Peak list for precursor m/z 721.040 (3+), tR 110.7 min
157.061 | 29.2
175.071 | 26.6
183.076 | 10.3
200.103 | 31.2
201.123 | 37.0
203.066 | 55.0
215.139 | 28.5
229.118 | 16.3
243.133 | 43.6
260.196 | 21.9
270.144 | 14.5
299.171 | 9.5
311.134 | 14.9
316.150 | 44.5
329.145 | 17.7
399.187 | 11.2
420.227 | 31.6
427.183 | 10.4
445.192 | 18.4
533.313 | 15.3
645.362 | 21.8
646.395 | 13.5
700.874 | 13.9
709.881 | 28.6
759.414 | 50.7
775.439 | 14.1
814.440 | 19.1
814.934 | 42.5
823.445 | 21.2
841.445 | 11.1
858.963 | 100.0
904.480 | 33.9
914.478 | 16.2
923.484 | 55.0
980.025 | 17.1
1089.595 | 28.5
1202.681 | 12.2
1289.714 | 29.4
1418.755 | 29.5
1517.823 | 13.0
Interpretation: SDLEAQVESLK[Carbamidomethyl]EELLC[Carbamidomethyl]LK [45%]; else SDLEAQVESLK[Carbamidomethyl]EELIC[Carbamidomethyl]LK [45%]
The I/L forms fit the peaks equally well.
Measured neutral mass: 2160.098 Da
Ions assigned (top candidate): y2 260.20; y3 420.23; y4 533.31; y5 646.40; y6 775.44; y7 904.48; y8 1089.60; y9 1202.68; y10 1289.71; y10²⁺ 645.36; y11 1418.76; y11²⁺ 709.88; y12 1517.82; y12²⁺ 759.41; y13²⁺ 823.45; y14²⁺ 858.96; y15²⁺ 923.48; y16²⁺ 980.03; b2 203.07; b3 316.15; b4 445.19; y11-H2O²⁺ 700.87; y13-H2O²⁺ 814.44; y13-NH3²⁺ 814.93; y15-H2O²⁺ 914.48; b4-H2O 427.18; a2 175.07; int(AQ) 200.10; int(SL) 201.12; int(LE-CO) 215.14; int(DL) 229.12; int(LE) 243.13; int(AQV) 299.17; int(EAQ-H2O) 311.13; int(EAQ) 329.15

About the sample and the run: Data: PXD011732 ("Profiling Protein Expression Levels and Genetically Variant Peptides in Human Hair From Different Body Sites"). The sample was sourced from Homo sapiens. Digestion enzyme: trypsin. Acquisition details: instrument Q Exactive, fragmentation HCD.